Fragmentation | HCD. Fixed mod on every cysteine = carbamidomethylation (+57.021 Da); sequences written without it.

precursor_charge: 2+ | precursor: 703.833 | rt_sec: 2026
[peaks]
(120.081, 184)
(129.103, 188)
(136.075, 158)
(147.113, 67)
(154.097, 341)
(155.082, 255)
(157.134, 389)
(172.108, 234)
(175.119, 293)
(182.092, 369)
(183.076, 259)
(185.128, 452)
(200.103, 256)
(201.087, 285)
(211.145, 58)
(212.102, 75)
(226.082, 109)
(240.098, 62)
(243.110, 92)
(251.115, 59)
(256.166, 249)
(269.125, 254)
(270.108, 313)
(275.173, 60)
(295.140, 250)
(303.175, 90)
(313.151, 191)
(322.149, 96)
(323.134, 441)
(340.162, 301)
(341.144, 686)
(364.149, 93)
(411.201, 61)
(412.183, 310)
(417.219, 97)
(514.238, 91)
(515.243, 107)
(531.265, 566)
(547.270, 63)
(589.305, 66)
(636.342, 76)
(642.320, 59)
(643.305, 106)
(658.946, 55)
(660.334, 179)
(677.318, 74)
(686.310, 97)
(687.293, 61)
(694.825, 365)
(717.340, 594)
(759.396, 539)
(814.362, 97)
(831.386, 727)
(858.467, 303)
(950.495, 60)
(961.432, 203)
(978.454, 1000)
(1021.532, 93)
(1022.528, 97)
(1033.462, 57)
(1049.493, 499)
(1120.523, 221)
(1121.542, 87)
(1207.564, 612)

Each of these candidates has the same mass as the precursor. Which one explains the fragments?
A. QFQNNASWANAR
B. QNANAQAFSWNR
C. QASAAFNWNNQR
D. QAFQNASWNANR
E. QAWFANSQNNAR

Final answer: C, QASAAFNWNNQR. b and y ions matched: 1 for A, 3 for B, 11 for C, 4 for D and 3 for E.

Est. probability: 99%
Assignments: y1 175.119; y2 303.175; y3 417.219; y4 531.265; y5 717.340; y6 831.386; y7 978.454; y8 1049.493; y9 1120.523; y10 1207.564; b2 200.103; y4-NH3 514.238; y6-NH3 814.362; y7-NH3 961.432; b2-H2O 182.092; b2-NH3 183.076; b3-H2O 269.125; b3-NH3 270.108; b4-H2O 340.162; b4-NH3 341.144; b5-H2O 411.201; b5-NH3 412.183; a2 172.108; precursor-H2O++ 694.825; int NQ 243.110; imm(F) 120.081